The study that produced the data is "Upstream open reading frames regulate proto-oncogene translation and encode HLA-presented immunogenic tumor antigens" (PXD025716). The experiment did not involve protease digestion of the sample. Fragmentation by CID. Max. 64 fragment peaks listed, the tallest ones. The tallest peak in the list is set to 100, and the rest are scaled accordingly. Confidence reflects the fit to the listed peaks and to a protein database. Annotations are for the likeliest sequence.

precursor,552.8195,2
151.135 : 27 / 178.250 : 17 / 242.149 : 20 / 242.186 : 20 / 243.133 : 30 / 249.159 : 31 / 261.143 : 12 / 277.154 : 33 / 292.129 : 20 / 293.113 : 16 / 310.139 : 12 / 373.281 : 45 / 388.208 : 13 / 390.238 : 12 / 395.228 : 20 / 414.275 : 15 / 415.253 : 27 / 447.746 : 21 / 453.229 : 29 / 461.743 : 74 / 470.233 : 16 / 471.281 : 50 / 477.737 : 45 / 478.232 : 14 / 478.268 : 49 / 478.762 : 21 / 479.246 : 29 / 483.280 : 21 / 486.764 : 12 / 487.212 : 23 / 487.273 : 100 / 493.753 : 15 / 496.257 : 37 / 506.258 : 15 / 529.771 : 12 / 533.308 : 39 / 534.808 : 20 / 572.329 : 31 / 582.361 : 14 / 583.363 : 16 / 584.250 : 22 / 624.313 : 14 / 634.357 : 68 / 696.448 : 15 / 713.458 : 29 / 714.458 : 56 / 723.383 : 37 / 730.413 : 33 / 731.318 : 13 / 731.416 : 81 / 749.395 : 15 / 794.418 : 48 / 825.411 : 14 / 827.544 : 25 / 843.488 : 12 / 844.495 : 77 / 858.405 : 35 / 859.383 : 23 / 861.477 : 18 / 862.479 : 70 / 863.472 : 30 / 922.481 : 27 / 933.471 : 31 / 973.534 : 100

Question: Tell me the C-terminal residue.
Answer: Leucine or isoleucine, i.e. L/I.

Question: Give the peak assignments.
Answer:
242.186	b2
243.133	y2-H2O
261.143	y2
471.281	y4
478.268	b8-H2O²⁺
478.762	b8-NH3²⁺
487.273	b8²⁺
506.258	LYQT internal
533.308	b4
572.329	y5
634.357	b5
731.416	b6
844.495	b7
973.534	b8

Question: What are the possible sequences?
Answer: {"KLYQTPLEL": "99%"}
Likely co-fragmented peptide: YLLPKDIKL (2+, m/z 551.85): b2 277.154, y3 373.281, b3 390.238, y6 713.458, b6 730.413